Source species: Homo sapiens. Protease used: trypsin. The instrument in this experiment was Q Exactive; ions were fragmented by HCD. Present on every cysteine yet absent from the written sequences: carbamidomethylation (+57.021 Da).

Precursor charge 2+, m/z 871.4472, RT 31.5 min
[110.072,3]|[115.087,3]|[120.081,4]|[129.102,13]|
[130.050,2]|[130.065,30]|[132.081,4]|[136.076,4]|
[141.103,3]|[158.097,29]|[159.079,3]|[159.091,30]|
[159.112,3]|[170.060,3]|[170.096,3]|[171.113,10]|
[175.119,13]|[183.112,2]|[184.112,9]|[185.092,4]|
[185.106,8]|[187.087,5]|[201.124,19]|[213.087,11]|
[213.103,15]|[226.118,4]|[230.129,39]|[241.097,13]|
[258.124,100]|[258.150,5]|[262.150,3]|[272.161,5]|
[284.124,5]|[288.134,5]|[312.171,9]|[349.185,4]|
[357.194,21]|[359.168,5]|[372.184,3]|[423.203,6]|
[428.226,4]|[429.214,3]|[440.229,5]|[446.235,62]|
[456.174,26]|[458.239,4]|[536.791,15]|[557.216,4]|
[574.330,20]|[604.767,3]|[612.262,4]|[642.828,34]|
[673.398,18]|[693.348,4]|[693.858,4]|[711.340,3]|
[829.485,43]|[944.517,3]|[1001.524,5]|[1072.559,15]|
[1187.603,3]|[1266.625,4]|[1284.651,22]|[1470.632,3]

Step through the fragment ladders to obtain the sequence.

Since the precursor at m/z 871.4472 has charge 2+, its neutral mass is 1740.880 Da.

Reading from the C-terminal end, the y series starts at water plus a proton (19.018):
y1 175.119: +156.101 = R
y2 262.150: +87.031 = S
y3 349.185: +87.035 = S
y4 446.235: +97.050 = P
y5 574.330: +128.095 = K
y6 673.398: +99.068 = V
y 829.485: +156.087 = a gap, perhaps R, or G + V
y 944.517: +115.032 = D
y 1001.524: +57.007 = G
y 1072.559: +71.035 = A
y 1187.603: +115.044 = D
y 1284.651: +97.048 = P
Delta mass, final y ion to intact peptide (MH+): 457.24 = an unassigned stretch

Stepping through the b ions from the N-terminus, beginning from a proton (1.007):
b2 258.124: +257.117 = a gap, perhaps A + W, or E + Q
b3 357.194: +99.070 = V
b4 458.239: +101.045 = T

Partial sequence: [gap 257.117]VTPDAGD[gap 156.087]VKPSSR.

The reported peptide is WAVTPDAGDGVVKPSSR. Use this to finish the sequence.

Gap 257.117 -> WA (257.116)
Gap 156.087 -> GV (156.090)
Whole peptide: calculated 1740.879 Da, measured 1740.880.

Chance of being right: 0.99
Peak annotations: {"258.124": "b2", "446.235": "y4", "829.485": "y8", "230.129": "a2", "642.828": "y13²⁺", "159.091": "imm W", "456.174": "internal PDAGD", "1284.651": "y13", "357.194": "b3", "574.330": "y5", "201.124": "internal VT", "673.398": "y6", "1072.559": "y11", "536.791": "y11²⁺", "175.119": "y1", "213.087": "internal PD", "171.113": "internal AV", "284.124": "internal PDA", "1001.524": "y10", "440.229": "b4-H2O", "272.161": "internal AVT", "428.226": "y4-H2O", "185.092": "internal PS", "1266.625": "y13-H2O", "458.239": "b4", "349.185": "y3", "693.348": "y14²⁺", "1187.603": "y12", "944.517": "y9", "429.214": "y4-NH3", "262.150": "y2", "183.112": "internal VT-H2O"}